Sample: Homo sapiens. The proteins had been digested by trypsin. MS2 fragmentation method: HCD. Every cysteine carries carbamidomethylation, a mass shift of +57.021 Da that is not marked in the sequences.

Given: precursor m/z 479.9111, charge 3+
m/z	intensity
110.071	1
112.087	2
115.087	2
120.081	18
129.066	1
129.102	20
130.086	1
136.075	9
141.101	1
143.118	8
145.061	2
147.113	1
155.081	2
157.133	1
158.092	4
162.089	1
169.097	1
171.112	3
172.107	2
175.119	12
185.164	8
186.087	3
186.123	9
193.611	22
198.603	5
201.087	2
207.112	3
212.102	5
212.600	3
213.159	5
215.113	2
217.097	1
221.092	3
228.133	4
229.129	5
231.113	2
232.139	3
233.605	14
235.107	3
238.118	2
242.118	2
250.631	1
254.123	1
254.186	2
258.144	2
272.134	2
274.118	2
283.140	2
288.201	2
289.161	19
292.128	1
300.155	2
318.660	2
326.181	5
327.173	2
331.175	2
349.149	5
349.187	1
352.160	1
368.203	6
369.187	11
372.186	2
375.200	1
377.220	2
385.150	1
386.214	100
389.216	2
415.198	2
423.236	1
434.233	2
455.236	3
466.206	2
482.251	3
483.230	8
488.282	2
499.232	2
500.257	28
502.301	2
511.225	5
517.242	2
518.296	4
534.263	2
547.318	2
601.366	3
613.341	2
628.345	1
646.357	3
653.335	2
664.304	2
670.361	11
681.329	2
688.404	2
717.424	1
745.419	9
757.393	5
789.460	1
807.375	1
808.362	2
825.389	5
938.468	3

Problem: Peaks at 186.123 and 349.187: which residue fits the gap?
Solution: The step is 163.064; tyrosine (Y) has residue mass 163.063 and matches it.

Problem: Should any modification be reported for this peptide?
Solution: The answer is no.

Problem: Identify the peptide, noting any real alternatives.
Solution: GKYGQFSGLNPGGR
ID confidence: 98%
Could also be: none in contention

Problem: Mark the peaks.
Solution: Imm-R-17 at 112.09, Imm-F at 120.08, Imm-Y at 136.08, GL-28 internal at 143.12, SG internal at 145.06, PG internal at 155.08, y1-17 at 158.09, b2-17 at 169.10, GL internal at 171.11, y1 at 175.12, GQ internal at 186.09, b2 at 186.12, y4^2 at 193.61, FS-28 internal at 207.11, NP internal at 212.10, y2-17 at 215.11, FS-18 internal at 217.10, YG internal at 221.09, LN internal at 228.13, y2 at 232.14, FS internal at 235.11, y5-17^2 at 242.12, y5^2 at 250.63, SGL internal at 258.14, y3-17 at 272.13, FSG-18 internal at 274.12, y3 at 289.16, FSG internal at 292.13, y7-17^2 at 327.17, b3-18 at 331.18, YGQ internal at 349.15, b3 at 349.19, y4-18 at 368.20, y4-17 at 369.19, SGLN internal at 372.19, y4 at 386.21, y5-17 at 483.23, y5 at 500.26, b5-17 at 517.24, b5 at 534.26, y6 at 613.34, y7-17 at 653.34, b6-17 at 664.30, y7 at 670.36, b6 at 681.33, y8 at 757.39, b8-18 at 807.38, b8-17 at 808.36, b8 at 825.39, b9 at 938.47

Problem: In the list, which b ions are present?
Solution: b2, b3, b5, b6, b8 and b9.

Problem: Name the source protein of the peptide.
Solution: Serine/threonine-protein phosphatase PP1-alpha catalytic subunit (PPP1CA, P62136), residues 304 to 317.

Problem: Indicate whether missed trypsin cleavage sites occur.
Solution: Cleavage was missed after K2, for a total of 1.